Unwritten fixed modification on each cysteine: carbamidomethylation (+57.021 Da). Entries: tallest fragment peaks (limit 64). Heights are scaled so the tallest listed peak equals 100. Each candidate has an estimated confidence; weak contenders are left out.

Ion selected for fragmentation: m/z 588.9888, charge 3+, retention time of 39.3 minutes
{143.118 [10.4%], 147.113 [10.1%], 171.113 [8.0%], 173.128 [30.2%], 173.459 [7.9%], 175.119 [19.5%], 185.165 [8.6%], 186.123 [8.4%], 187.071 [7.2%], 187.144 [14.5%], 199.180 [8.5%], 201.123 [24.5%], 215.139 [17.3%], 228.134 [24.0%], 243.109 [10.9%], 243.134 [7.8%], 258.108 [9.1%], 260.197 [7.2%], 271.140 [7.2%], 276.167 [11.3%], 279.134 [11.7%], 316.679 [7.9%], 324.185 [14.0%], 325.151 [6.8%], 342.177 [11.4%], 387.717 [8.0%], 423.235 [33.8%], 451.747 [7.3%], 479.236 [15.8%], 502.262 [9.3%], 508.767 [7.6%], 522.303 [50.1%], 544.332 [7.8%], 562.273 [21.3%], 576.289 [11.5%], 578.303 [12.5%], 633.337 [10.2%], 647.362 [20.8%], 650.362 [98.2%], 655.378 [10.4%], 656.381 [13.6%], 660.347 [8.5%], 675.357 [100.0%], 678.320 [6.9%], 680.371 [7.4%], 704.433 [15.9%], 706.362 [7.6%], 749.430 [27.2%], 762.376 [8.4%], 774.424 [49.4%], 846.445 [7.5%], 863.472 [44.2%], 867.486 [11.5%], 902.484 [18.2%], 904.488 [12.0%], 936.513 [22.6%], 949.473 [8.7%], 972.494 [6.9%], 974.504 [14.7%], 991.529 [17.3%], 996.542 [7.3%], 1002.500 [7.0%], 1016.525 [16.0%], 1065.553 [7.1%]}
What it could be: {"VPHGGGGIVQNVQVFTR": "very strong"}
Explained intensity: 61%; Bonds covered: 10 of 16; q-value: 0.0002
Assigned peaks:
{143.118 [10.4%] "internal GI-CO", 147.113 [10.1%] "unknown", 171.113 [8.0%] "internal GI", 173.128 [30.2%] "unknown", 173.459 [7.9%] "unknown", 175.119 [19.5%] "y1", 185.165 [8.6%] "unknown", 186.123 [8.4%] "unknown", 187.071 [7.2%] "unknown", 187.144 [14.5%] "unknown", 199.180 [8.5%] "unknown", 201.123 [24.5%] "unknown", 215.139 [17.3%] "unknown", 228.134 [24.0%] "internal VQ", 243.109 [10.9%] "internal QN", 243.134 [7.8%] "unknown", 258.108 [9.1%] "unknown", 260.197 [7.2%] "unknown", 271.140 [7.2%] "unknown", 276.167 [11.3%] "y2", 279.134 [11.7%] "unknown", 316.679 [7.9%] "y5-H2O^2", 324.185 [14.0%] "unknown", 325.151 [6.8%] "unknown", 342.177 [11.4%] "internal VQN", 387.717 [8.0%] "b9^2", 423.235 [33.8%] "y3", 451.747 [7.3%] "b10^2", 479.236 [15.8%] "unknown", 502.262 [9.3%] "unknown", 508.767 [7.6%] "b11^2", 522.303 [50.1%] "y4", 544.332 [7.8%] "unknown", 562.273 [21.3%] "b7", 576.289 [11.5%] "unknown", 578.303 [12.5%] "unknown", 633.337 [10.2%] "y5-NH3", 647.362 [20.8%] "a8", 650.362 [98.2%] "y5", 655.378 [10.4%] "unknown", 656.381 [13.6%] "unknown", 660.347 [8.5%] "unknown", 675.357 [100.0%] "b8", 678.320 [6.9%] "unknown", 680.371 [7.4%] "unknown", 704.433 [15.9%] "unknown", 706.362 [7.6%] "unknown", 749.430 [27.2%] "y6", 762.376 [8.4%] "unknown", 774.424 [49.4%] "b9", 846.445 [7.5%] "y7-NH3", 863.472 [44.2%] "y7", 867.486 [11.5%] "unknown", 902.484 [18.2%] "b10", 904.488 [12.0%] "unknown", 936.513 [22.6%] "unknown", 949.473 [8.7%] "unknown", 972.494 [6.9%] "unknown", 974.504 [14.7%] "y8-NH3", 991.529 [17.3%] "y8", 996.542 [7.3%] "unknown", 1002.500 [7.0%] "unknown", 1016.525 [16.0%] "b11", 1065.553 [7.1%] "unknown"}

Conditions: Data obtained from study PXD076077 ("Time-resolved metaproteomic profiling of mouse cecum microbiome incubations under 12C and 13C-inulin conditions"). The proteins had been digested by trypsin. Instrument and fragmentation method: Orbitrap Fusion, HCD.